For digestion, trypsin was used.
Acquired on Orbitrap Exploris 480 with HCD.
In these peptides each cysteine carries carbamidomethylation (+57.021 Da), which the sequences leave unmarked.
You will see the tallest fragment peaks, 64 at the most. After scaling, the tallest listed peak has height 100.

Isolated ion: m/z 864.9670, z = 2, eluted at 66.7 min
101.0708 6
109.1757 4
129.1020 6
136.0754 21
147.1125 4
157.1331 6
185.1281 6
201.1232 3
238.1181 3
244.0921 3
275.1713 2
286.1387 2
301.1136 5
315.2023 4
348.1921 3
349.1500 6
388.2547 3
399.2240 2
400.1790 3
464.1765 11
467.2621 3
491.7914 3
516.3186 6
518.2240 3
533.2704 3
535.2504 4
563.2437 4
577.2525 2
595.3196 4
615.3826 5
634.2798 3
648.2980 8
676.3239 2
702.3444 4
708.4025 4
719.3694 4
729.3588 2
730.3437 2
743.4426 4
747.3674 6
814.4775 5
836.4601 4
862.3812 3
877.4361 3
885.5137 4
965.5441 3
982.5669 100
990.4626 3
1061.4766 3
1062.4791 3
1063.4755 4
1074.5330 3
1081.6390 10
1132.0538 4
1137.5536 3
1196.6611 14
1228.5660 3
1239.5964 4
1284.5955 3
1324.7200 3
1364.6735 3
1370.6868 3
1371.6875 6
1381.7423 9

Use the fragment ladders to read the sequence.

Converting the precursor at m/z 864.9670 (2+) to neutral mass gives 1727.919 Da.

y ladder from the C-terminus, baseline water + proton = 19.018:
y1 147.1125: +128.0947 = K
y2 275.1713: +128.0588 = Q
y3 388.2547: +113.0834 = L/I
y4 516.3186: +128.0639 = Q
y5 615.3826: +99.0640 = V
y6 743.4426: +128.0600 = Q
y7 814.4775: +71.0349 = A
y8 885.5137: +71.0362 = A
y9 982.5669: +97.0532 = P
y10 1081.6390: +99.0721 = V
y11 1196.6611: +115.0221 = D
y12 1324.7200: +128.0589 = Q
y13 1381.7423: +57.0223 = G
Going from the last y ion to the whole peptide (MH+): 347.18 = a gap, left open

Series: b; read from: N-terminus; start: a proton (1.007):
b2 185.1281: +184.1208 = a mass that would fit A + L/I
b3 348.1921: +163.0640 = Y
b5 533.2704: +185.0783 = a mass that would fit A + N, or G + Q
b6 648.2980: +115.0276 = D
b7 747.3674: +99.0694 = V

Combined: [184.1208]YGQDVPAAQVQLQK. These steps give only the mass of each gap. I and L are not distinguished.

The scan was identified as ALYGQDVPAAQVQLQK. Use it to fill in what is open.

184.1208 = AL (calculated 184.121)
The whole peptide comes to 1727.921 Da, against 1727.919 measured.

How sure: secure, 99%
Peak labels: [(147.11, "y1"), (275.17, "y2"), (388.25, "y3"), (516.32, "y4"), (615.38, "y5"), (743.44, "y6"), (814.48, "y7"), (885.51, "y8"), (982.57, "y9"), (491.79, "y9²⁺"), (1081.64, "y10"), (1196.66, "y11"), (1324.72, "y12"), (1381.74, "y13"), (185.13, "b2"), (348.19, "b3"), (533.27, "b5"), (648.30, "b6"), (747.37, "b7"), (129.10, "y1-H2O"), (965.54, "y9-NH3"), (729.36, "b7-H2O"), (730.34, "b7-NH3"), (157.13, "a2"), (719.37, "a7"), (244.09, "internal QD"), (301.11, "internal GQD"), (349.15, "internal YGQ"), (400.18, "internal GQDV"), (464.18, "internal YGQD"), (467.26, "internal PAAQV"), (595.32, "internal PAAQVQ"), (101.07, "imm(Q)"), (136.08, "imm(Y)")]
Further peaks fit a co-eluting peptide: ISQDGNEFTVKPIVAQADVNQCR/3 at m/z 863.76, with b2 201.12, y4 577.25, y5 676.32, y7 862.38, y9 1061.48, y12 1370.69